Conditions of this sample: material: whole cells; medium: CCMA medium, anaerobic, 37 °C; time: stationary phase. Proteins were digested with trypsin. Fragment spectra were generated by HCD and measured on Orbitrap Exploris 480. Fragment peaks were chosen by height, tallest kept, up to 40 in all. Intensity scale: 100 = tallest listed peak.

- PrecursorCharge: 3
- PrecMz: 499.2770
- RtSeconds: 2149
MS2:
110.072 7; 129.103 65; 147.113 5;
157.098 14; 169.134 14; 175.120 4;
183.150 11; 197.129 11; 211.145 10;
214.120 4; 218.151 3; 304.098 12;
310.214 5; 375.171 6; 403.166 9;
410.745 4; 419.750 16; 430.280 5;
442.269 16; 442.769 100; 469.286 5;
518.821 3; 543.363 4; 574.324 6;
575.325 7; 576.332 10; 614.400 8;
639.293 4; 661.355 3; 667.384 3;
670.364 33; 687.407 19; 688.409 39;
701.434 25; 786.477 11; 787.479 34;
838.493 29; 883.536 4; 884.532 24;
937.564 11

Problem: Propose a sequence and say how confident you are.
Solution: GVGMDVVHSAIAALR
Assignment confidence: 99%

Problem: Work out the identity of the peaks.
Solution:
110.072,imm H
129.103,a2
157.098,b2
175.120,y1
214.120,b3
304.098,internal GMD
403.166,internal VGMD
410.745,y8-H2O++
419.750,y8++
430.280,y4
469.286,y9++
518.821,y10++
543.363,y5
576.332,y11++
614.400,y6
661.355,b14++
670.364,y13++
701.434,y7
838.493,y8
937.564,y9